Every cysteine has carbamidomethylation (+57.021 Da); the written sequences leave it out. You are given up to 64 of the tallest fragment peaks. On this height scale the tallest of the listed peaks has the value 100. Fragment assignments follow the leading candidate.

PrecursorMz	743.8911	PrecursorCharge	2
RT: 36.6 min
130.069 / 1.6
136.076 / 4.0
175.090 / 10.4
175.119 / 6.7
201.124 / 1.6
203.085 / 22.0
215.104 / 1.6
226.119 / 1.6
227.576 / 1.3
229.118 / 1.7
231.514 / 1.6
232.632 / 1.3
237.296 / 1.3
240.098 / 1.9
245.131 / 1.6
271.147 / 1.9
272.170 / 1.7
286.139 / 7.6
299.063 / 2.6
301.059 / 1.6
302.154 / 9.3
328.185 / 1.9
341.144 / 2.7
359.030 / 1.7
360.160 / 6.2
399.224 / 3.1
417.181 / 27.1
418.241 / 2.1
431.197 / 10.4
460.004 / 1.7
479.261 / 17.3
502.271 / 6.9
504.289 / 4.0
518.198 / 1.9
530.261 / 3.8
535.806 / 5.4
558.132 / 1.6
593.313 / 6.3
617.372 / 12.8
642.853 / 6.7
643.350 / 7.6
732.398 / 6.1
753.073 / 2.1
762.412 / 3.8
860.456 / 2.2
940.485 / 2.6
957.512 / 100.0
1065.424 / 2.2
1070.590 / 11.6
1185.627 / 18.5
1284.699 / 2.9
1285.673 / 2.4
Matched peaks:
* 175.09 = a2
* 175.12 = y1
* 201.12 = int IS
* 203.09 = b2
* 215.10 = int VD
* 226.12 = int PQ
* 229.12 = int DL
* 286.14 = int AVD
* 302.15 = b3
* 328.19 = int VDL
* 341.14 = int PQD
* 399.22 = int AVDL
* 417.18 = b4
* 479.26 = y8++
* 502.27 = a5
* 504.29 = y4
* 530.26 = b5
* 535.81 = y9++
* 593.31 = y10++
* 617.37 = y5
* 642.85 = y11++
* 643.35 = y11++ isotope
* 732.40 = y6
* 860.46 = y7
* 940.49 = y8-NH3
* 957.51 = y8
* 1070.59 = y9
* 1185.63 = y10
* 1284.70 = y11
ID: MAVDLPQDISNKR
Assignment confidence: near certain
Monoisotopic mass: 1485.7610 Da
Precursor error: +4.5 ppm
Explained intensity: 84%
Backbone bonds with an ion: 9 of 12
Protein match: G patch domain-containing protein 2 (GPATCH2, Q9NW75)
Protein positions: 167-179
Species: Homo sapiens
Observed mass: 1485.768 Da
Residues whose order the peaks leave open: M1-A2, S10-K12

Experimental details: Sample source (organism): Homo sapiens. The peptides come from proteins digested with trypsin. The peptide ions were fragmented by HCD.